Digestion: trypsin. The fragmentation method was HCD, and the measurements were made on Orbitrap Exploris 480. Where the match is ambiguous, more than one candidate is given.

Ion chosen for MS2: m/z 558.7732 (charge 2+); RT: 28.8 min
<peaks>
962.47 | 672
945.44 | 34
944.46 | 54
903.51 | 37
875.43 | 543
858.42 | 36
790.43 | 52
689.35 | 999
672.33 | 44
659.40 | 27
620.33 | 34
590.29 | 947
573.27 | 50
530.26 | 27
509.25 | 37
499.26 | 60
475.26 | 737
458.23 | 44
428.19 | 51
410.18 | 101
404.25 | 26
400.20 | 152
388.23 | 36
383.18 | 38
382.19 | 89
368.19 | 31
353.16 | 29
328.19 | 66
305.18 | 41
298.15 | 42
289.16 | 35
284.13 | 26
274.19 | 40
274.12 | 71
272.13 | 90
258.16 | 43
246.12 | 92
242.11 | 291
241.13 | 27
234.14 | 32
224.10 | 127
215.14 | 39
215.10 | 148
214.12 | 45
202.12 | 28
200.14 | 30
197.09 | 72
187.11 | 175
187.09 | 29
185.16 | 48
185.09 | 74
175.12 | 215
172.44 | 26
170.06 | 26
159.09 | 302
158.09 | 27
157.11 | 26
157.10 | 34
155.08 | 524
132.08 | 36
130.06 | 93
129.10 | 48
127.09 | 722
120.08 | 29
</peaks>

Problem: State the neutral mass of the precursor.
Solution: The calculation (m/z − 1.00728) × 2 returns 1115.532 Da.

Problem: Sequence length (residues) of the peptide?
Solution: 10 residues in total.

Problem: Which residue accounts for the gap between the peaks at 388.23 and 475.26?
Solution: With a residue mass of 87.03, serine (S) matches the gap of 87.03.

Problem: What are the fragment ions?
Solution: 127.09 a2 | 155.08 b2 | 157.10 int(PS-CO) | 158.09 y1-NH3 | 159.09 imm(W) | 175.12 y1 | 185.09 int(PS) | 187.11 int(SV) | 214.12 a3 | 215.10 int(VD) | 224.10 b3-H2O | 242.11 b3 | 246.12 int(SW-CO) | 272.13 y2-NH3 | 274.12 int(SW) | 289.16 y2 | 388.23 y3 | 400.20 a4 | 410.18 b4-H2O | 428.19 b4 | 458.23 y4-NH3 | 475.26 y4 | 509.25 b5-H2O | 530.26 y9^2 | 573.27 y5-NH3 | 590.29 y5 | 672.33 y6-NH3 | 689.35 y6 | 875.43 y7 | 945.44 y8-NH3 | 962.47 y8

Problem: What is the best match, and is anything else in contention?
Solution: GPSWVDSVNR - confident

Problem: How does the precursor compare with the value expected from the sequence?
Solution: Error in ppm: -3.7 (calculated m/z 558.7753).

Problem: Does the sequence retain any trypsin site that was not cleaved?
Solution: No.